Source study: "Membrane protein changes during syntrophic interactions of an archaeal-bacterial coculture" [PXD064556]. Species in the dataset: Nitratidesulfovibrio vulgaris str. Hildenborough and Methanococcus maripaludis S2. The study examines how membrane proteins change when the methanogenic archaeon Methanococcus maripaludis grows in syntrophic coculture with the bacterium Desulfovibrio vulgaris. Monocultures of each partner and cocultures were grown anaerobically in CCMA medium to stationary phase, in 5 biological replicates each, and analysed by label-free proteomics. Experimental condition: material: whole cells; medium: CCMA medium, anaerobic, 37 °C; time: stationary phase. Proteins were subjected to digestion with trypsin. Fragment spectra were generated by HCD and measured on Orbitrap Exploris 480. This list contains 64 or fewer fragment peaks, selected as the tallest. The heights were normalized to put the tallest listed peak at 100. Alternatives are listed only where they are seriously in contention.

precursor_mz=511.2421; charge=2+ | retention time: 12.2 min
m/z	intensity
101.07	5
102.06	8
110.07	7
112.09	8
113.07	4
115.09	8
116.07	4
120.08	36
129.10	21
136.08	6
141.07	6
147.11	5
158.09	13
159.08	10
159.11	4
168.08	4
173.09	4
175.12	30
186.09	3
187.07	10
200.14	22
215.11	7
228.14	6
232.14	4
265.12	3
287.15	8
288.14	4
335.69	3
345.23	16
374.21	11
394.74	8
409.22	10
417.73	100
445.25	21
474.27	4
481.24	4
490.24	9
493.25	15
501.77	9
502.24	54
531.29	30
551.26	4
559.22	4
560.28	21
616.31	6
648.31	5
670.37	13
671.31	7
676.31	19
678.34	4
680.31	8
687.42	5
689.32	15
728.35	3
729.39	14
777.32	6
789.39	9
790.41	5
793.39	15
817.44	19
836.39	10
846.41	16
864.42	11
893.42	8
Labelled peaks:
| m/z | ion |
|---|---|
| 175.12 | y1 |
| 374.21 | y4 |
| 445.25 | y5 |
| 560.28 | y6 |
| 689.32 | y7 |
| 836.39 | y8 |
| 893.42 | y9 |
| 186.09 | b2 |
| 671.31 | y7-18 |
| 168.08 | b2-18 |
| 559.22 | b5-18 |
| 101.07 | a1 |
| 158.09 | a2 |
| 502.24 | precursor-18(2+) |
| 102.06 | Imm-E |
| 112.09 | Imm-R-17 |
| 120.08 | Imm-F |
Best candidate: QGFEDAGAAR, almost certain, 99%
Modified residues: none | Chemical formula: C42H64N14O16 | Theoretical neutral mass: 1020.4625 Da | Precursor mass error: +7.0 ppm | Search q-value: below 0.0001 | From protein: Riboflavin synthase (ribC, Q6M0T8) | Location: 146-155 | Observed mass: 1020.470 Da
Likely interfering peptide: GEFRGELGR (2+), giving b2 187.07, y2 232.14, y3 345.23, y4 474.27, b4 490.24, y5 531.29, b6 676.31, b7 789.39, b8 846.41